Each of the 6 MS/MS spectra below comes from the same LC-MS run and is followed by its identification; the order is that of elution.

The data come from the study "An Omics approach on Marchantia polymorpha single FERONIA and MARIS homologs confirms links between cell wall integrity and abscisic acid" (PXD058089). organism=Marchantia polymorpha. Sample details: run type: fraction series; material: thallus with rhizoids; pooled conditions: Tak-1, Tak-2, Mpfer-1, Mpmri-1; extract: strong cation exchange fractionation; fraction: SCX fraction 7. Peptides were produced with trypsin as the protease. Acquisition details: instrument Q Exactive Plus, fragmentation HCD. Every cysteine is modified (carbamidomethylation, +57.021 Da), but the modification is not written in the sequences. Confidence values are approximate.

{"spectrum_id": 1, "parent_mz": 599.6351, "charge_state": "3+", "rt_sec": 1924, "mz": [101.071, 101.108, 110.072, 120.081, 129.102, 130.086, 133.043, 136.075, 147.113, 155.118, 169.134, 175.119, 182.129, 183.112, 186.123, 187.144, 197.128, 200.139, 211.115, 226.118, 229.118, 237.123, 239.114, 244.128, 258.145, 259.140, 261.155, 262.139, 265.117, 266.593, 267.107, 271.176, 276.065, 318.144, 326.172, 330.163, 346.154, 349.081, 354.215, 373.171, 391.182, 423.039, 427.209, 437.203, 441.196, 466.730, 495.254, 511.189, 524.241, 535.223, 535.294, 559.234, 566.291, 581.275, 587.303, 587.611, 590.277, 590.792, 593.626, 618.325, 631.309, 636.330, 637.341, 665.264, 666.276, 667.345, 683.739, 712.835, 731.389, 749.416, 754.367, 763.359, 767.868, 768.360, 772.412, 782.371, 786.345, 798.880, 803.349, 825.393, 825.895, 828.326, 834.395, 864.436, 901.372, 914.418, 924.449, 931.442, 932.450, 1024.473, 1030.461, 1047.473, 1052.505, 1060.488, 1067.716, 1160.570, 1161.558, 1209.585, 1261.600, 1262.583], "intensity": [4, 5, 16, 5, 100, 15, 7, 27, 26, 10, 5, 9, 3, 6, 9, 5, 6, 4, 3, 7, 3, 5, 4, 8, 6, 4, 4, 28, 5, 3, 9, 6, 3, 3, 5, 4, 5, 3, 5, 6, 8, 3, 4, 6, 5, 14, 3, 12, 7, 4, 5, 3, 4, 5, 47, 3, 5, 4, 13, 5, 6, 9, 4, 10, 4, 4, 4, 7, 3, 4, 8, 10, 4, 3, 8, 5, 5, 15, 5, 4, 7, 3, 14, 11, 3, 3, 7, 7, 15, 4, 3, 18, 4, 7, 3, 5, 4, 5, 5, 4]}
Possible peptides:
1. KAATYTIDCGKPVEDK selected as M+1 0.99
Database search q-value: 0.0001; Protein's organism: Marchantia polymorpha
What each peak is: 101.108 is a1+, 129.102 is y1-H2O+, 130.086 is y1-NH3+, 133.043 is immonium C(cam), 136.075 is immonium Y, 147.113 is y1+, 169.134 is PV-CO internal, 182.129 is b2-H2O+, 183.112 is b2-NH3+, 186.123 is GK internal, 197.128 is PV internal, 200.139 is b2+, 229.118 is ID internal, 237.123 is TY-CO internal, 244.128 is y2-H2O+, 259.140 is b5-H2O++, 262.139 is y2+, 265.117 is TY internal, 271.176 is b3+, 276.065 is DC internal, 326.172 is PVE internal, 330.163 is TID internal, 346.154 is CGK internal, 354.215 is b4-H2O+, 373.171 is y3-H2O+, 391.182 is y3+, 437.203 is ATYT internal, 441.196 is PVED internal, 466.730 is y8++, 524.241 is y9++, 535.294 is b5+, 587.303 is y5+, 593.626 is prec-NH3+++, 618.325 is b6-H2O+, 631.309 is y11++, 636.330 is b6+, 712.835 is y12++, 749.416 is b7+, 754.367 is y13-H2O++, 763.359 is y13++, 767.868 is b14++, 772.412 is y7+, 798.880 is y14++, 825.393 is b15++, 825.895 is y15-NH3++, 834.395 is y15++, 864.436 is b8+, 932.450 is y8+, 1024.473 is b9+, 1030.461 is y9-NH3+, 1047.473 is y9+, 1160.570 is y10+, 1209.585 is b11+, 1261.600 is y11+

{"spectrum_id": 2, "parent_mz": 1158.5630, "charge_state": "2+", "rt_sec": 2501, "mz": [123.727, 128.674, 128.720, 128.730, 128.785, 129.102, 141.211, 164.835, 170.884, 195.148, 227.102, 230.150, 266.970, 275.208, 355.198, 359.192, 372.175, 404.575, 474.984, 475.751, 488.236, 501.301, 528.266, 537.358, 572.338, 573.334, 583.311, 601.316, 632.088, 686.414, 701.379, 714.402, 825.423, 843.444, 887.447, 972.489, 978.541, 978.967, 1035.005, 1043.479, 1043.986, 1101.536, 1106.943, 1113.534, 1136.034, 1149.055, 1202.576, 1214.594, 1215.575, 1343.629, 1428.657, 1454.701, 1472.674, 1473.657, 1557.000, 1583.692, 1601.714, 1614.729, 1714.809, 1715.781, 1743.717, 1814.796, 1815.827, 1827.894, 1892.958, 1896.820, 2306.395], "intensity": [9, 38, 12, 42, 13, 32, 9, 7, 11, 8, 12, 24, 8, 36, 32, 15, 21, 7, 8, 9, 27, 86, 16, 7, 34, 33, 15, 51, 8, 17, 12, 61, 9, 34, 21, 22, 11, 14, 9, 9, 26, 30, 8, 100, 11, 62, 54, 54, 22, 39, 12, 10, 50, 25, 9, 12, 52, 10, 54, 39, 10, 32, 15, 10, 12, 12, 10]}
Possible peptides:
1. TKEEIIEEETPEGEEAPEKK selected as M+1 0.99
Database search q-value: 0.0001
What each peak is: 129.102 is y1-H2O+, 227.102 is PE internal, 230.150 is b2+, 275.208 is y2+, 355.198 is PEK internal, 359.192 is b3+, 372.175 is EEI internal, 488.236 is b4+, 501.301 is y4+, 572.338 is y5+, 583.311 is b5-H2O+, 601.316 is b5+, 701.379 is y6+, 714.402 is b6+, 825.423 is b7-H2O+, 843.444 is b7+, 887.447 is y8+, 972.489 is b8+, 978.967 is y17++, 1043.479 is y18++, 1043.986 is y18++ M+1, 1101.536 is b9+, 1113.534 is y10+, 1149.055 is prec-H2O++, 1202.576 is b10+, 1214.594 is y11+, 1343.629 is y12+, 1428.657 is b12+, 1472.674 is y13+, 1583.692 is y14-H2O+, 1601.714 is y14+, 1614.729 is b14+, 1714.809 is y15+, 1814.796 is b16+, 1827.894 is y16+

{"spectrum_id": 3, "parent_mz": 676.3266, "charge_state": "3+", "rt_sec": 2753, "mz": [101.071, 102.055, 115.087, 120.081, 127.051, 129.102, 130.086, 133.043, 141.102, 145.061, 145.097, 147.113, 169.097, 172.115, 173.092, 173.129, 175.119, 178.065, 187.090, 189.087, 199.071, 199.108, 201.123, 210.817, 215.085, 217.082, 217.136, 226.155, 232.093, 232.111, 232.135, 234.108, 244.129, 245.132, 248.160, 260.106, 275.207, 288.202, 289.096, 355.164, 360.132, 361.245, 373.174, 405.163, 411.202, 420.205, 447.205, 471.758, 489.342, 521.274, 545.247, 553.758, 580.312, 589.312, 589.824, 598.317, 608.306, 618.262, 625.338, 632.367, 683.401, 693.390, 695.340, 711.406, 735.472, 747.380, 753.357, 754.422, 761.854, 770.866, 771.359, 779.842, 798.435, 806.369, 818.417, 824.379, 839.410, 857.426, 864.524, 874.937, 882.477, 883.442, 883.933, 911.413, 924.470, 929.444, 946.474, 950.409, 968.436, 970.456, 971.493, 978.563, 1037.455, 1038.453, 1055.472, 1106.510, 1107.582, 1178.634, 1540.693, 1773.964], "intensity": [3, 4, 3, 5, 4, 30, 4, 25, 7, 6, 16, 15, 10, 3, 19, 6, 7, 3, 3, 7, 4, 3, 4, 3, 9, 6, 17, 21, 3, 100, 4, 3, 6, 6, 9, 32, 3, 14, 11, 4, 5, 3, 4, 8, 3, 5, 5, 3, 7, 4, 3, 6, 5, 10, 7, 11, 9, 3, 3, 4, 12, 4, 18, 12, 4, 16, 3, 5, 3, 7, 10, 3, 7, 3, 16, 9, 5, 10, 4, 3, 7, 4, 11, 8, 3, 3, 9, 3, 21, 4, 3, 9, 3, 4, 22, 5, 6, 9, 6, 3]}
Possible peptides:
1. CVPKPSTSLSGSESSCITK selected as M+2 0.99
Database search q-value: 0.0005; Protein's organism: Marchantia polymorpha
What each peak is: 102.055 is immonium E, 127.051 is SG-H2O internal, 129.102 is y1-H2O+, 130.086 is y1-NH3+, 133.043 is a1+, 145.061 is SG internal, 147.113 is y1+, 173.129 is SL-CO internal, 189.087 is ST internal, 199.071 is SE-H2O internal, 201.123 is SL internal, 217.082 is SE internal, 226.155 is PK internal, 232.093 is SGS internal, 232.111 is a2+, 248.160 is y2+, 260.106 is b2+, 361.245 is y3+, 373.174 is PSTS internal, 420.205 is b8-H2O++, 447.205 is y8-H2O++, 521.274 is y4+, 598.317 is PKPSTS internal, 608.306 is y5+, 695.340 is y6+, 753.357 is b7-NH3+, 761.854 is y15-H2O++, 770.866 is y15++, 806.369 is y7-H2O+, 824.379 is y7+, 839.410 is b8-H2O+, 857.426 is b8+, 883.442 is y17++, 911.413 is y8+, 968.436 is y9+, 1037.455 is y10-H2O+, 1038.453 is y10-H2O+ M+1, 1055.472 is y10+

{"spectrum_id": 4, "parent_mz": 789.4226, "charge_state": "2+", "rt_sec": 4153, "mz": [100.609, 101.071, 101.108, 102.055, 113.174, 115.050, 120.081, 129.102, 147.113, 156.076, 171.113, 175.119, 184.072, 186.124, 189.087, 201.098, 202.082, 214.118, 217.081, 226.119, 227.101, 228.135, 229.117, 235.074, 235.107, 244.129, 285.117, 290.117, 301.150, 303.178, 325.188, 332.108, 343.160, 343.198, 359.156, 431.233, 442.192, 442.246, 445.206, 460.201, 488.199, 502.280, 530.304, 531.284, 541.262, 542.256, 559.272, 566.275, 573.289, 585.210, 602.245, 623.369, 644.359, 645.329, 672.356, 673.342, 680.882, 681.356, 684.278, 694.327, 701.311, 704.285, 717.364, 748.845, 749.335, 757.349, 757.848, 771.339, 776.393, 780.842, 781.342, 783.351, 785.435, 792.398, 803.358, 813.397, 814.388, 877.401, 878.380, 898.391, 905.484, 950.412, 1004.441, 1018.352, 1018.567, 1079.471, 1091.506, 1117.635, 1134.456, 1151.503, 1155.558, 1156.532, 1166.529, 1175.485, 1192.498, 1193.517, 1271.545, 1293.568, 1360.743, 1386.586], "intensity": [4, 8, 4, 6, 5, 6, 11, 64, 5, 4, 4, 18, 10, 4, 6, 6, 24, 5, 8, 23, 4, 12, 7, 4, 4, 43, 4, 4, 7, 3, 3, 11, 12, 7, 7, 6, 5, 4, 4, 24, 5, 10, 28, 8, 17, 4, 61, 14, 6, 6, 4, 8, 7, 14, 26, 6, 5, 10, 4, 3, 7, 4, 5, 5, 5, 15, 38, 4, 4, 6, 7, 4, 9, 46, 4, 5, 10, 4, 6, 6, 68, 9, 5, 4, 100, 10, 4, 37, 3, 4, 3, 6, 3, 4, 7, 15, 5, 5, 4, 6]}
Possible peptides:
1. SEDKVILFDVQQR selected as M+1 0.99
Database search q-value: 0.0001
What each peak is: 101.071 is immonium Q, 101.108 is immonium K, 102.055 is immonium E, 120.081 is immonium F, 175.119 is y1+, 189.087 is a2+, 217.081 is b2+, 228.135 is VQ internal, 244.129 is DK internal, 303.178 is y2+, 332.108 is b3+, 343.160 is DVQ internal, 343.198 is DKV internal, 431.233 is y3+, 442.192 is b4-H2O+, 460.201 is b4+, 530.304 is y4+, 541.262 is b5-H2O+, 559.272 is b5+, 623.369 is y10++, 644.359 is a6+, 645.329 is y5+, 672.356 is b6+, 680.882 is y11++, 785.435 is b7+, 792.398 is y6+, 905.484 is y7+, 1018.567 is y8+, 1117.635 is y9+

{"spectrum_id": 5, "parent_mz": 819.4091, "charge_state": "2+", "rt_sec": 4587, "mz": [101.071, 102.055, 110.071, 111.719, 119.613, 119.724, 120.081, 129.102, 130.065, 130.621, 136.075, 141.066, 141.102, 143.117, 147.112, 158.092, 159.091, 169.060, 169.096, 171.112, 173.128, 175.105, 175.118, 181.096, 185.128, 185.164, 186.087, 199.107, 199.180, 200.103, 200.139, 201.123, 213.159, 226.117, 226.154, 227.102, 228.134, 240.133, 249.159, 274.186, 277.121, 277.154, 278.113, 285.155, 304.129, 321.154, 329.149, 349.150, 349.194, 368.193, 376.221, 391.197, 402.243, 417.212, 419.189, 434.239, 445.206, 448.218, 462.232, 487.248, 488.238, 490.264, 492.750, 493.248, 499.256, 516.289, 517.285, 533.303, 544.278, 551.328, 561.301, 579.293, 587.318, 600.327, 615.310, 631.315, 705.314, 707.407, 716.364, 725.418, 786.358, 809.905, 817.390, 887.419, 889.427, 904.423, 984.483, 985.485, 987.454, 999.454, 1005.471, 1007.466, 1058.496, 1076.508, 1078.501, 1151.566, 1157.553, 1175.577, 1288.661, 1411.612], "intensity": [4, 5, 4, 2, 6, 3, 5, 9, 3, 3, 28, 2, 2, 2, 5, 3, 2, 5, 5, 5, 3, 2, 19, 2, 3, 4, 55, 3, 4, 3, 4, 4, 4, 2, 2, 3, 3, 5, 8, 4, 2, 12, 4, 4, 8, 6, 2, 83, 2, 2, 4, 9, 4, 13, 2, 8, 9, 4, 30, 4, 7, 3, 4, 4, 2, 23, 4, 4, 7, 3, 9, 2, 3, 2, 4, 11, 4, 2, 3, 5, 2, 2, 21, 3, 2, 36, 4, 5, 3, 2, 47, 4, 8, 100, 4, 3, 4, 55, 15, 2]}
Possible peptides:
1. ANYLVATSWDNQVR selected as M+1 0.99
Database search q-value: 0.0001; Protein's organism: Marchantia polymorpha
What each peak is: 101.071 is immonium Q, 136.075 is immonium Y, 143.117 is VA-CO internal, 158.092 is a2+, 159.091 is immonium W, 169.060 is b2-NH3+, 171.112 is VA internal, 175.118 is y1+, 185.164 is LV-CO internal, 186.087 is b2+, 200.139 is QV-CO internal, 213.159 is LV internal, 228.134 is QV internal, 249.159 is YL-CO internal, 274.186 is y2+, 277.154 is YL internal, 278.113 is NY internal, 321.154 is a3+, 349.150 is b3+, 376.221 is YLV internal, 391.197 is NYL internal, 402.243 is y3+, 434.239 is a4+, 445.206 is b4-NH3+, 462.232 is b4+, 490.264 is NYLV internal, 499.256 is y4-NH3+, 516.289 is y4+, 533.303 is a5+, 544.278 is b5-NH3+, 561.301 is b5+, 615.310 is b6-NH3+, 631.315 is y5+, 716.364 is b7-NH3+, 809.905 is prec-H2O++, 817.390 is y6+, 904.423 is y7+, 987.454 is y8-H2O+, 1005.471 is y8+, 1058.496 is y9-H2O+, 1076.508 is y9+, 1175.577 is y10+, 1288.661 is y11+

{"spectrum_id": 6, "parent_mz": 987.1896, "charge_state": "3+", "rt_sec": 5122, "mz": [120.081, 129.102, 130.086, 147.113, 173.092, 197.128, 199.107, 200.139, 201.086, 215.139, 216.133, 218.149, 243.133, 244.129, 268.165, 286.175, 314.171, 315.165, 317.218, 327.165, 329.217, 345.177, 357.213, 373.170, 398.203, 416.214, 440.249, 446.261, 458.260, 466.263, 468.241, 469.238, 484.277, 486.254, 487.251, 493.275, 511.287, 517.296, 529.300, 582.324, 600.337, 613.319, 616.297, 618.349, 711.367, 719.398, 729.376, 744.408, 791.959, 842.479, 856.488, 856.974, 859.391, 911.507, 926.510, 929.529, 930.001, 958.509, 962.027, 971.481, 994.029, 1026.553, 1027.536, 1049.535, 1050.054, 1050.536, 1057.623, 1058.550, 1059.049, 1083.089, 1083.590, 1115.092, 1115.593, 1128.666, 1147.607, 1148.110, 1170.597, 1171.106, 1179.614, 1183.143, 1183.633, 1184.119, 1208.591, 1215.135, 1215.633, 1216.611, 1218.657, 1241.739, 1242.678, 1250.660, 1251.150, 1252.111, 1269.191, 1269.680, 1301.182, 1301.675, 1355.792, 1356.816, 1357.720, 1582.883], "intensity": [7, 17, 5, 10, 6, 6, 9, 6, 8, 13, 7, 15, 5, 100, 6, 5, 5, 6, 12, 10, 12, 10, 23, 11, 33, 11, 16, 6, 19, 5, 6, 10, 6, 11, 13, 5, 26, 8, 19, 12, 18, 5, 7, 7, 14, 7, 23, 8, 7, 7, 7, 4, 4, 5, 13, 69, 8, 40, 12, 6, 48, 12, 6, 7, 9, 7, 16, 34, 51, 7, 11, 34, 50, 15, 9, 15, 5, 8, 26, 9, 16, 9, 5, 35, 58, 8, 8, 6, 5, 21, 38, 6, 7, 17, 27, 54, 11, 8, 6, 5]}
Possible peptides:
1. SGVITAAELEAGM(ox)ENLNLAKPLTTAEVAK selected as M+2 0.99
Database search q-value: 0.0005
What each peak is: 129.102 is y1-H2O+, 130.086 is y1-NH3+, 147.113 is y1+, 173.092 is TA internal, 197.128 is IT-H2O internal, 200.139 is y2-H2O+, 201.086 is AE internal, 215.139 is IT internal, 216.133 is a3+, 218.149 is y2+, 243.133 is EL internal, 244.129 is b3+, 268.165 is ITA-H2O internal, 286.175 is ITA internal, 314.171 is AEL internal, 317.218 is y3+, 329.217 is a4+, 357.213 is b4+, 373.170 is TAAE internal, 440.249 is b5-H2O+, 446.261 is y4+, 458.260 is b5+, 484.277 is PLTTA internal, 511.287 is b6-H2O+, 517.296 is y5+, 529.300 is b6+, 582.324 is b7-H2O+, 600.337 is b7+, 613.319 is PLTTAE internal, 618.349 is y6+, 711.367 is b8-H2O+, 719.398 is y7+, 729.376 is b8+, 791.959 is y15++, 856.488 is y16++, 926.510 is y18-CH4SO++, 929.529 is y9+, 930.001 is y17++, 958.509 is y18++, 962.027 is y19-CH4SO++, 994.029 is y19++, 1026.553 is y20-CH4SO++, 1049.535 is y20-H2O++, 1057.623 is y10+, 1058.550 is y20++, 1059.049 is y20++ M+1, 1083.089 is y21-CH4SO++, 1083.590 is y21-CH4SO++ M+1, 1115.092 is y21++, 1115.593 is y21++ M+1, 1128.666 is y11+, 1147.607 is y22-CH4SO++, 1148.110 is y22-CH4SO++ M+1, 1171.106 is y22-NH3++, 1179.614 is y22++, 1215.135 is y23++, 1215.633 is y23++ M+1, 1218.657 is y24-CH4SO++, 1241.739 is y12+, 1250.660 is y24++, 1301.182 is y25++, 1301.675 is y25++ M+1, 1355.792 is y13+, 1357.720 is y26++